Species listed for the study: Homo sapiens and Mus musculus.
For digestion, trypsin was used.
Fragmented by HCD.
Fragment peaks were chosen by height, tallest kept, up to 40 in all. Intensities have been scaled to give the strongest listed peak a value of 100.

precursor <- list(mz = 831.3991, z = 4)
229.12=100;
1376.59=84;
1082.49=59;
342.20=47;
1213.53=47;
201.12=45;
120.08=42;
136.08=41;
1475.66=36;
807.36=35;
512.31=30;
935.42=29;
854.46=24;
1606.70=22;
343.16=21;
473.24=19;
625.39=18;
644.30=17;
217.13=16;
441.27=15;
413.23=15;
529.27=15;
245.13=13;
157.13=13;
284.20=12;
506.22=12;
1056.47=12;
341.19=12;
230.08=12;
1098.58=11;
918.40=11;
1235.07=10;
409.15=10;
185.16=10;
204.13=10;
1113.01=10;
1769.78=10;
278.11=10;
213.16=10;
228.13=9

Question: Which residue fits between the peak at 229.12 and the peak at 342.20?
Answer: Observed difference: 113.08. Matching residue: leucine or isoleucine (L/I). Residue mass: 113.08.

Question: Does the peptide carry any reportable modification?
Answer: No reportable modification.

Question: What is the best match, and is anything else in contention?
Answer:
- VEIVAINDPFIDLNYMVYMFQYDSTHGK, firm

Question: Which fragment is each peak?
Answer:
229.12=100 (b(2));
1376.59=84 (y(11));
1082.49=59 (y(9));
342.20=47 (b(3));
1213.53=47 (y(10));
201.12=45 (a(2));
120.08=42 (imm F);
136.08=41 (imm Y);
1475.66=36 (y(12));
807.36=35 (y(7));
512.31=30 (b(5));
935.42=29 (y(8));
854.46=24 (b(8));
1606.70=22 (y(13));
343.16=21 (IND internal);
473.24=19 (DPFI internal);
625.39=18 (b(6));
644.30=17 (y(6));
217.13=16 (PF-CO internal);
441.27=15 (b(4));
413.23=15 (none);
529.27=15 (y(5));
245.13=13 (PF internal);
157.13=13 (none);
284.20=12 (IVA internal);
506.22=12 (DLNY internal);
1056.47=12 (y(17) 2+);
341.19=12 (y(3));
230.08=12 (ND internal);
1098.58=11 (b(10));
918.40=11 (y(8)-NH3);
1235.07=10 (y(20) 2+);
409.15=10 (NYM internal);
185.16=10 (IV-CO internal);
204.13=10 (y(2));
1113.01=10 (y(18) 2+);
1769.78=10 (y(14));
278.11=10 (NY internal);
213.16=10 (IV internal);
228.13=9 (IN internal)

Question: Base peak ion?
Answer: m/z 229.12 corresponds to b(2), i.e. the first 2 residues (VE), charge 1+.

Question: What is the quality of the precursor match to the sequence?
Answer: Calc. m/z 831.4004, error -1.6 ppm.

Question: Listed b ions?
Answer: b2, b3, b4, b5, b6, b8 and b10.